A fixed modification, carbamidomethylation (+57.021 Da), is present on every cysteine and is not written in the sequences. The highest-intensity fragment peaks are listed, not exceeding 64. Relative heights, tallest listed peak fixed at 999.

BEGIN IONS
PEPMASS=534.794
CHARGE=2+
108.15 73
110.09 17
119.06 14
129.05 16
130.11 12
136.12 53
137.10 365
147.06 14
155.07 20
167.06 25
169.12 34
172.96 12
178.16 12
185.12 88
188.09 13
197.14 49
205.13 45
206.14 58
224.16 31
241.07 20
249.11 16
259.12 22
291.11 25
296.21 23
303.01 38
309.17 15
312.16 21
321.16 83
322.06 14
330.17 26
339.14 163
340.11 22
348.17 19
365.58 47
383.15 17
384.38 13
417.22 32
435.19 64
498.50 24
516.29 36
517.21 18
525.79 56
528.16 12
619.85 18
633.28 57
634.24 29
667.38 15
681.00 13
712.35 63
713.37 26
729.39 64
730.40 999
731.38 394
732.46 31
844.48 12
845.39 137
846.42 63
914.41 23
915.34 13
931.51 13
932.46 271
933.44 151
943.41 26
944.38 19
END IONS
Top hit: K[Label:13C(6)15N(2)]SDPVVSYR[Label:13C(6)15N(4)] (confident, 99%)
Molecular formula: C34[13C]12H75N7[15N]6O15
Calculated monoisotopic mass: 1067.5730 Da
Share of listed intensity explained: 69%
Bond coverage: 7 of 8
From protein: Elongation factor 2 (EEF2, P13639)
Location: 572-580
Taxon: Homo sapiens
Measured neutral mass: 1067.573 Da
Order not shown by the fragments: none
Fragment matches:
136.12,imm. Y
167.06,y1-H2O
185.12,y1
206.14,b2-H2O
224.16,b2
321.16,b3-H2O
330.17,y2-H2O
339.14,b3
348.17,y2
417.22,y3-H2O
435.19,y3
516.29,y4-H2O
525.79,prec-H2O 2+
633.28,y5
712.35,y6-H2O
730.40,y6
731.38,y6 isotope
845.39,y7
846.42,y7 isotope
914.41,y8-H2O
915.34,y8-H2O isotope
932.46,y8
933.44,y8 isotope

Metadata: The analysed material came from Homo sapiens. The peptides were measured on Orbitrap Fusion. Fragment masses are of low resolution, good to about 0.5 m/z.